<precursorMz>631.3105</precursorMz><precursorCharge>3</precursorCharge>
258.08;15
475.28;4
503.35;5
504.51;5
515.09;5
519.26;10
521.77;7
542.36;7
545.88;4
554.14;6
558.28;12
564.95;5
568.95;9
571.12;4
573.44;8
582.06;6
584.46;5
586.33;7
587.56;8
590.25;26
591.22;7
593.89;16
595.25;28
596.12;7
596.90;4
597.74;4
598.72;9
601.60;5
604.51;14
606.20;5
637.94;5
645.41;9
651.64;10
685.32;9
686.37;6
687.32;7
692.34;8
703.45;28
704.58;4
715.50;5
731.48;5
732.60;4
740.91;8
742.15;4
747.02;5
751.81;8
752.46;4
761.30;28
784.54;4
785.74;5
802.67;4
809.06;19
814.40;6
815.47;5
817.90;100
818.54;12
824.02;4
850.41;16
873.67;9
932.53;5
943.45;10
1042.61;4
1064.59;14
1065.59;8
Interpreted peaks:
y4	519.26
y5 +A	590.25
y6 +L	703.45
y7 +M(+15.99)	850.41
y8(2+) +V	475.28
y10(2+) +EE	604.51
y13(2+) +DKA	761.30
y14(2+) +I	817.90
b2 +AW	258.08
b7	814.40
b8 +E	943.45
b9 +V	1042.61
b9(2+)	521.77
b11(2+) +M(+15.99)L	651.64
b12(2+) +A	687.32
b13(2+) +E	751.81
b15(2+) +EN	873.67
y14-H2O(2+)	809.06
b10(2+) or y10-H2O(2+)	595.25
b6 or y6-H2O	685.32
y5 13C	591.22
y6 13C	704.58
Leading candidate: AWIDKAEEVM(+15.99)LAEENK (99%)
PTMs: oxidation on M10 | Calculated monoisotopic mass: 1890.9033 Da | Explained intensity: 58% | Precursor neutral mass: 1890.910 Da

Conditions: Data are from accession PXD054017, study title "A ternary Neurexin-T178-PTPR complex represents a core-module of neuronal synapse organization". Species in the dataset: Mus musculus and Rattus norvegicus. Sample details: material: brain membrane fraction; treatment: affinity purification with anti-CAC1E; method: Orbitrap Elite, CID top10. The digesting enzyme was trypsin. Frag. method: CID. Low-resolution MS/MS; allow 0.5 m/z on fragment masses.